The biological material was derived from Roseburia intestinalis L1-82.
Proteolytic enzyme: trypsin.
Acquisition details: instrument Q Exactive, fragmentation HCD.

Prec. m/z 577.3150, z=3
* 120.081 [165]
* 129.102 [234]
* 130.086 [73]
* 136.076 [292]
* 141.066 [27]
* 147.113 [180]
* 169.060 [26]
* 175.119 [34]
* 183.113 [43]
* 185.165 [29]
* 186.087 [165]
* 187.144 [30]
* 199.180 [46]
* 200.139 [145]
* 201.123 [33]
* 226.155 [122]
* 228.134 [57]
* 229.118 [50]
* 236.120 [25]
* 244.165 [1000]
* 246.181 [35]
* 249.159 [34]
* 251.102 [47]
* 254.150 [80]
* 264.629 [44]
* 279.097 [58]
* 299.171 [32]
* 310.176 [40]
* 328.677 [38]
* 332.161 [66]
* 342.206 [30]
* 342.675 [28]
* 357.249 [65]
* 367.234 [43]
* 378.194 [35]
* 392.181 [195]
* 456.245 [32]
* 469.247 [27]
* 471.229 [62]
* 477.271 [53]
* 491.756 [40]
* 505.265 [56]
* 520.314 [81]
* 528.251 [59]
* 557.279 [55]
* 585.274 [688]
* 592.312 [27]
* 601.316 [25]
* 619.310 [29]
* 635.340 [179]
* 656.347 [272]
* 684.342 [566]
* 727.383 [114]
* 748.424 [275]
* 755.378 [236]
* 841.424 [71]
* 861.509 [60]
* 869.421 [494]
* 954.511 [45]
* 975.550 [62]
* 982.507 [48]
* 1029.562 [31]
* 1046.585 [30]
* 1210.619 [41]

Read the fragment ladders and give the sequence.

For the precursor at m/z 577.3150 in charge state 3+, the neutral mass is 1728.923 Da.

Here is the y series, read from the C-terminus and starting from water plus a proton (19.018):
y1 147.113: +128.095 = K
y2 244.165: +97.052 = P
y3 357.249: +113.084 = L/I
y4 520.314: +163.065 = Y
y5 635.340: +115.026 = D
y6 748.424: +113.084 = L/I
y7 861.509: +113.085 = L/I
y8 975.550: +114.041 = N
y9 1046.585: +71.035 = A
From the last y ion to the whole peptide (MH+): 683.35 = an unresolved gap

The b ladder begins at 1.007 (a proton) and is read from the N-terminus:
b ion 471.229: +470.222 = an unresolved gap
b ion 528.251: +57.022 = G
b ion 585.274: +57.023 = G
b ion 684.342: +99.068 = V
b ion 755.378: +71.036 = A
b ion 869.421: +114.043 = N
b ion 982.507: +113.086 = L/I
b ion 1210.619: +228.112 = a gap that fits D + L/I, or E + V, or M + P (order open)

That gives [470.222]GGVANLLDYLPK; these steps do not settle the rest. I and L are not distinguished.

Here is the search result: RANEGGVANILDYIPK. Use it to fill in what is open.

Gap 470.222 -> RANE (470.224)
Total: 1728.916 Da calculated, 1728.923 Da from the precursor.

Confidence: 99%
Interpreted peaks: y1-H2O (129.102), y1-NH3 (130.086), Imm-Y (136.076), y1 (147.113), internal-AN (186.087), internal-NI-CO (200.139), internal-LD-CO (201.123), y2-H2O (226.155), internal-NI (228.134), internal-LD (229.118), b4++ (236.120), y2 (244.165), internal-DY-CO (251.102), b5++ (264.629), internal-DY (279.097), internal-ANI (299.171), b7++ (342.675), y3 (357.249), b8++ (378.194), internal-LDY (392.181), internal-NILD (456.245), b4 (471.229), b10++ (491.756), internal-ILDY (505.265), y4 (520.314), b5 (528.251), a6 (557.279), b6 (585.274), y5 (635.340), a7 (656.347), b7 (684.342), a8 (727.383), y6 (748.424), b8 (755.378), a9 (841.424), y7 (861.509), b9 (869.421), a10 (954.511), y8 (975.550), b10 (982.507), y9-NH3 (1029.562), y9 (1046.585), b12 (1210.619)